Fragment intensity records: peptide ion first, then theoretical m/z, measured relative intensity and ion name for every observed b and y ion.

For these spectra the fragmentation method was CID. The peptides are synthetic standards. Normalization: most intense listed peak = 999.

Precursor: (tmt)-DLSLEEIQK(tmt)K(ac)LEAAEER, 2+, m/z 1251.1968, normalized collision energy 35
433.204 40 y(3)
458.281 100 b(2)
494.259 20 y(8)^2+
504.241 40 y(4)
545.313 90 b(3)
575.278 140 y(5)
658.397 60 b(4)
704.321 90 y(6)
736.917 20 y(10)^2+
787.440 180 b(5)
793.459 60 y(11)^2+
817.405 120 y(7)
842.998 40 b(10)^2+
857.980 60 y(12)^2+
899.540 490 b(11)^2+
916.482 250 b(6)
922.502 70 y(13)^2+
964.061 140 b(12)^2+
979.044 80 y(14)^2+
987.511 170 y(8)
999.580 130 b(13)^2+
1022.560 180 y(15)^2+
1029.567 180 b(7)
1035.098 70 b(14)^2+
1079.102 999 y(16)^2+
1099.620 90 b(15)^2+
1157.625 150 b(8)
1164.141 140 b(16)^2+
1344.768 90 y(9)
1472.827 110 y(10)
1514.883 80 b(9)
1585.911 100 y(11)
1684.989 70 b(10)
1714.954 60 y(12)
1798.073 70 b(11)
1843.996 70 y(13)
1927.115 70 b(12)
1957.080 10 y(14)
1998.152 30 b(13)

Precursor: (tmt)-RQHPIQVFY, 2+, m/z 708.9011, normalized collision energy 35
329.150 30 y(2)
374.724 50 b(4)^2+
386.271 40 b(1)
431.266 140 b(5)^2+
495.296 999 b(6)^2+
514.330 40 b(2)
544.830 789 b(7)^2+
556.277 20 y(4)
618.364 669 b(8)^2+
651.389 330 b(3)
669.361 40 y(5)
748.442 10 b(4)
766.413 70 y(6)
861.526 140 b(5)
903.472 20 y(7)
989.584 50 b(6)
1088.653 40 b(7)

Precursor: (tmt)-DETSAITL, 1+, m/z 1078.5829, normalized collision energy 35
345.197 50 b(1)
474.240 60 b(2)
575.287 70 b(3)
662.319 130 b(4)
733.357 569 b(5)
734.393 20 y(7)
846.441 999 b(6)
947.488 340 b(7)

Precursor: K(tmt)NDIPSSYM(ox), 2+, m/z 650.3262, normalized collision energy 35
329.117 50 y(2)
416.149 30 y(3)
472.308 10 b(2)
503.181 10 y(4)
567.803 140 b(8)^2+
587.335 60 b(3)
600.233 919 y(5)
700.419 999 b(4)
713.317 20 y(6)
797.472 10 b(5)
884.504 60 b(6)
971.536 80 b(7)
1134.599 80 b(8)

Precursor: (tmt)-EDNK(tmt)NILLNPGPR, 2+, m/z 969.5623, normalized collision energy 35
359.213 61 b(1)
426.246 272 y(4)
474.240 252 b(2)
540.289 172 y(5)
586.837 40 b(6)^2+
588.283 50 b(3)
643.379 50 b(7)^2+
653.373 91 y(6)
675.925 91 y(10)^2+
699.922 71 b(8)^2+
732.946 999 y(11)^2+
756.943 222 b(9)^2+
766.457 151 y(7)
790.460 394 y(12)^2+
805.469 50 b(10)^2+
833.980 81 b(11)^2+
879.541 71 y(8)
882.506 91 b(12)^2+
945.541 81 b(4)
993.584 81 y(9)
1059.583 101 b(5)
1172.668 141 b(6)
1285.752 192 b(7)
1350.842 50 y(10)
1398.836 252 b(8)
1464.885 323 y(11)
1512.879 484 b(9)
1579.912 71 y(12)
1609.931 10 b(10)
1666.953 40 b(11)
1764.006 91 b(12)

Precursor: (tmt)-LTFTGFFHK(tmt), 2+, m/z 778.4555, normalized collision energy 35
343.254 380 b(1)
376.276 999 y(1)
432.750 20 y(5)^2+
444.302 310 b(2)
483.274 40 y(6)^2+
513.335 699 y(2)
556.808 30 y(7)^2+
591.370 350 b(3)
607.332 170 y(8)^2+
660.403 549 y(3)
692.418 639 b(4)
749.440 529 b(5)
807.471 170 y(4)
864.493 579 y(5)
896.508 509 b(6)
965.541 569 y(6)
1043.576 659 b(7)
1112.609 430 y(7)
1180.635 500 b(8)
1213.657 839 y(8)

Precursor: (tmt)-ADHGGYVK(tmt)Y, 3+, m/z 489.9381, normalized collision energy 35
277.150 50 b(3)^2+
305.661 60 b(4)^2+
334.172 170 b(5)^2+
401.239 130 y(4)^2+
416.234 470 b(2)
429.750 999 y(5)^2+
458.260 190 y(6)^2+
465.238 110 b(7)^2+
526.790 10 y(7)^2+
539.339 230 y(2)
553.293 70 b(3)
610.315 10 b(4)
638.407 110 y(3)
667.336 20 b(5)
801.471 20 y(4)
858.492 20 y(5)
915.514 10 y(6)